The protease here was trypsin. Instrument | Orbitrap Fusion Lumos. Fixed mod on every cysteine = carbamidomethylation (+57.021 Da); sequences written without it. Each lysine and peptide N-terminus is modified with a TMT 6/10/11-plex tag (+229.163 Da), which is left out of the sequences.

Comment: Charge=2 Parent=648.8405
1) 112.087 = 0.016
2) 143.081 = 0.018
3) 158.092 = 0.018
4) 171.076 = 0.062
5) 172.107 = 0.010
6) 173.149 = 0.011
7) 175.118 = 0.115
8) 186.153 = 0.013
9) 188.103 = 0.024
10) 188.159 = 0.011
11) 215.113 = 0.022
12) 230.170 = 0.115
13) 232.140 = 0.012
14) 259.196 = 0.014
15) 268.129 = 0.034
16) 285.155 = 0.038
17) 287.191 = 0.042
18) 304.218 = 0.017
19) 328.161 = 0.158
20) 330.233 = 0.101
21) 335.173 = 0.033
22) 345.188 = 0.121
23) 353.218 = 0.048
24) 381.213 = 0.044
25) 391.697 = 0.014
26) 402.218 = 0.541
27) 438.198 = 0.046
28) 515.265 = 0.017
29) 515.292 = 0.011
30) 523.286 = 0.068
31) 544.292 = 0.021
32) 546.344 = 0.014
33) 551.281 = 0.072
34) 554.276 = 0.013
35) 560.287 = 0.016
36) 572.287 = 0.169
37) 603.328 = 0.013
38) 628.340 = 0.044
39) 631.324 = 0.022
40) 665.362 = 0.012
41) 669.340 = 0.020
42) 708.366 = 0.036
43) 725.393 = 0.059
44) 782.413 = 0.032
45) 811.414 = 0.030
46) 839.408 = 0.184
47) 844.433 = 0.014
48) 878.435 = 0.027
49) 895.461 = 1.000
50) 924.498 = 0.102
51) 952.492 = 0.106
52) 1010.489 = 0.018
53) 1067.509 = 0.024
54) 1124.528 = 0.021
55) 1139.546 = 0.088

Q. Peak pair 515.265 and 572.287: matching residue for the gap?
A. The step is 57.022; glycine (G) has residue mass 57.021 and matches it.

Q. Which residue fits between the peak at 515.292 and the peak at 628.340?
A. Observed difference: 113.048. Matching residue: proline (P) with oxidation. Residue mass: 113.048.

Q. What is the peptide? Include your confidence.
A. GDP(+15.99)GPP(+15.99)GIP(+15.99)GR
Reliability: 0.90

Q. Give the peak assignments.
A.
- 112.087: R-NH3 immonium
- 143.081: P(+15.99)G-CO internal
- 158.092: y1-NH3
- 171.076: P(+15.99)G internal
- 175.118: y1
- 215.113: y2-NH3
- 230.170: intact tag
- 232.140: y2
- 259.196: a1
- 268.129: P(+15.99)GP internal
- 287.191: b1
- 328.161: y3-NH3
- 345.188: y3
- 381.213: PP(+15.99)GI internal
- 402.218: b2
- 438.198: P(+15.99)GPP(+15.99)G internal
- 515.265: b3
- 515.292: y5
- 544.292: a4
- 551.281: P(+15.99)GPP(+15.99)GI internal
- 554.276: b4-H2O
- 572.287: b4
- 628.340: y6
- 669.340: b5
- 708.366: y7-NH3
- 725.393: y7
- 782.413: y8
- 811.414: a7
- 839.408: b7
- 878.435: y9-NH3
- 895.461: y9
- 924.498: a8
- 952.492: b8
- 1010.489: y10